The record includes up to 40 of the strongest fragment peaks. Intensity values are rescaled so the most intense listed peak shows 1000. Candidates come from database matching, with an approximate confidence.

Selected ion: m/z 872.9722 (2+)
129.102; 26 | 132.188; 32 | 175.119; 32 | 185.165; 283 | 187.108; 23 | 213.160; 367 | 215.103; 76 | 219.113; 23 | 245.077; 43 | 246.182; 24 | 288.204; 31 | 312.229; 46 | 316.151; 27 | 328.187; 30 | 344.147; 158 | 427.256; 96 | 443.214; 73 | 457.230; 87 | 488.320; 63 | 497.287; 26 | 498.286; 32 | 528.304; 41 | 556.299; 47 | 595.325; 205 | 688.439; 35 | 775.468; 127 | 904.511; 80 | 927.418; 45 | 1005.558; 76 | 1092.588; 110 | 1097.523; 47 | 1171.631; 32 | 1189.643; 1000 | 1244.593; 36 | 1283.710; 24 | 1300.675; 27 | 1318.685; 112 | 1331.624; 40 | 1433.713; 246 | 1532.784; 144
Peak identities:
| m/z | ion |
|---|---|
| 175.119 | y1 |
| 288.204 | y2 |
| 488.320 | y4 |
| 688.439 | y6 |
| 775.468 | y7 |
| 904.511 | y8 |
| 1005.558 | y9 |
| 1092.588 | y10 |
| 1189.643 | y11 |
| 595.325 | y11 2+ |
| 1318.685 | y12 |
| 1433.713 | y13 |
| 1532.784 | y14 |
| 213.160 | b2 |
| 312.229 | b3 |
| 427.256 | b4 |
| 556.299 | b5 |
| 1171.631 | y11-H2O |
| 1300.675 | y12-H2O |
| 185.165 | a2 |
| 528.304 | a5 |
| 187.108 | internal-VD-CO |
| 215.103 | internal-VD |
| 245.077 | internal-DE |
| 328.187 | internal-IVD |
| 344.147 | internal-VDE |
| 457.230 | internal-IVDE |
Interpretation: VIVDEPSTESSISILR (99%)
Mods: none
Calculated mass: 1743.9254 Da
Precursor mass error: +2.5 ppm
Backbone bonds with an ion: 12 of 15
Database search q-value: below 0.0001
Species: Cellulophaga lytica
Stretches of unproven order: V1-I2, S11-I12, S13-I14

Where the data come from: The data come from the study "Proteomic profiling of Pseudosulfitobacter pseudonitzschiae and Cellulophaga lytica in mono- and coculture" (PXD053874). The study covers Cellulophaga lytica and Pseudosulfitobacter pseudonitzschiae. Digestion was done with trypsin. Run on Orbitrap Exploris 480, fragmented with HCD.